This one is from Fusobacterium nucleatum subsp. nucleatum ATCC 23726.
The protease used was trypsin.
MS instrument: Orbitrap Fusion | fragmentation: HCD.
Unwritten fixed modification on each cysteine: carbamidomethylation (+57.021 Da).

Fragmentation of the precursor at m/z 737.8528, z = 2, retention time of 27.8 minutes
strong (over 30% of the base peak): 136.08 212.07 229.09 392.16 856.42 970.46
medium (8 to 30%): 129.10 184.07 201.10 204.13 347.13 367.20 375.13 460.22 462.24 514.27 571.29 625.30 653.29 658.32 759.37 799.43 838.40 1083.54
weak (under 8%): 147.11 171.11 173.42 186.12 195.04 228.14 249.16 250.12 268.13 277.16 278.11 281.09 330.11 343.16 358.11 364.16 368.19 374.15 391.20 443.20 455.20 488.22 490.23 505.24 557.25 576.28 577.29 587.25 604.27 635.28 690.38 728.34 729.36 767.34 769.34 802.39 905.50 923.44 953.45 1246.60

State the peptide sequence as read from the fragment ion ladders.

The precursor appears at m/z 737.8528 with charge 2+; its neutral mass is 1473.691 Da.

For the y series, read from the C-terminus and start from water plus a proton (19.018):
y1 147.11: +128.09 = K
y2 204.13: +57.02 = G
y3 367.20: +163.07 = Y
y4 514.27: +147.07 = F
y5 571.29: +57.02 = G
y6 658.32: +87.03 = S
y7 759.37: +101.05 = T
y8 856.42: +97.05 = P
y9 970.46: +114.04 = N
y10 1083.54: +113.08 = L/I
y11 1246.60: +163.06 = Y
Subtract the last y ion from the whole peptide (MH+): 228.10 = a gap (could be D + L/I, or E + V, or M + P, or N + N, in either order)

b series, N-terminal residue first, counted from a proton (1.007):
b2 229.09: +228.08 = a gap (could be M + P, or N + N, in either order)
b3 392.16: +163.07 = Y
b4 505.24: +113.08 = L/I

From these steps alone: {228.08}YLNPTSGFYGK. L stands for leucine or isoleucine, which have the same mass.

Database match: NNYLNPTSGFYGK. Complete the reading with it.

- NN: calculated 228.086, observed 228.08
Calculated mass 1473.689 Da; observed 1473.691 Da.

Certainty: very high, 99%
Matched peaks: b2 229.09, y8 856.42, b3 392.16, y9 970.46, imm. Y 136.08, b2-17 212.07, y3 367.20, y6 658.32, b3-17 375.13, y10 1083.54, y5 571.29, y2 204.13, y7 759.37, y1-18 129.10, y4 514.27, a2 201.10, int PTSGFY 653.29, y8-18 838.40, a3 364.16, int PTSGF 490.23, int NYL 391.20, y11 1246.60, int NY-28 250.12, y9-17 953.45, b4 505.24, y1 147.11, y2-18 186.12, int NY 278.11, b4-17 488.22, int PTSG 343.16, int LN 228.14